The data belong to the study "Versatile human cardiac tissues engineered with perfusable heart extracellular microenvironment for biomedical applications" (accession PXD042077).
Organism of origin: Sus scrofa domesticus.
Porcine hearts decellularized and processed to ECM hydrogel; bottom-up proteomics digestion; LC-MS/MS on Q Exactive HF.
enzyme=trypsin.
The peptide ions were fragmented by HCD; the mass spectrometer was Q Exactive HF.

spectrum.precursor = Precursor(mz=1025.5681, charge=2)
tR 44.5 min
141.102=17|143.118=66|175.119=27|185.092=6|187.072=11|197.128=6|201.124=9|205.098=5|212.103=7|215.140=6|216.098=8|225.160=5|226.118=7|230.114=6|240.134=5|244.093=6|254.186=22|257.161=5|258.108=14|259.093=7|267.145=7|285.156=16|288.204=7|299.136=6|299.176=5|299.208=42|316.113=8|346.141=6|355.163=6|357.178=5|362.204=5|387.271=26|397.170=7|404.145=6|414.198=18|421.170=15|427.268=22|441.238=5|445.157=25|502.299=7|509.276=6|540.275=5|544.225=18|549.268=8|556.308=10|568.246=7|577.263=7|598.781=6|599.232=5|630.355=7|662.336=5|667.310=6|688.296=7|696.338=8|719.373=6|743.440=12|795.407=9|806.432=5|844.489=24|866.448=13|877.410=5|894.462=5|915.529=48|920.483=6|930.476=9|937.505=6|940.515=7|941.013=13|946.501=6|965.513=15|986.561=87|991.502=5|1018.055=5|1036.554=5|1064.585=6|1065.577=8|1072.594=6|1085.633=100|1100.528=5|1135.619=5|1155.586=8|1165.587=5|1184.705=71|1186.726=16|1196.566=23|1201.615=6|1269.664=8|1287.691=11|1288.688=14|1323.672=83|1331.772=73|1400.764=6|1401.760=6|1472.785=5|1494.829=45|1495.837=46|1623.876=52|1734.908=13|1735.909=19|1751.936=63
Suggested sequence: [+57.0215]-LKQEYFVVAATLQDVIR
Confidence: 0.85
Elemental formula: C94H152N24O27
Precursor mass error: -2.1 ppm
Matched intensity: 64%
Cleavages seen: 16 of 16
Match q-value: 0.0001
Measured neutral mass: 2049.122 Da
Fragment assignments:
* 143.118 = a1
* 175.119 = y1
* 197.128 = int(TL-H2O)
* 215.140 = int(TL)
* 216.098 = int(QD-CO)
* 230.114 = int(QE-CO)
* 244.093 = int(QD)
* 257.161 = int(KQ)
* 258.108 = int(QE)
* 288.204 = y2
* 299.208 = b2
* 357.178 = int(LQD)
* 387.271 = y3
* 421.170 = int(QEY)
* 427.268 = b3
* 502.299 = y4
* 509.276 = int(YFVV)
* 549.268 = int(KQEY)
* 556.308 = b4
* 630.355 = y5
* 719.373 = b5
* 743.440 = y6
* 844.489 = y7
* 866.448 = b6
* 915.529 = y8
* 940.515 = y16++
* 941.013 = y16++ iso1
* 965.513 = b7
* 986.561 = y9
* 1064.585 = b8
* 1085.633 = y10
* 1135.619 = b9
* 1184.705 = y11
* 1331.772 = y12
* 1494.829 = y13
* 1495.837 = y13 iso1
* 1623.876 = y14
* 1734.908 = y15-NH3
* 1735.909 = y15-NH3 iso1
* 1751.936 = y15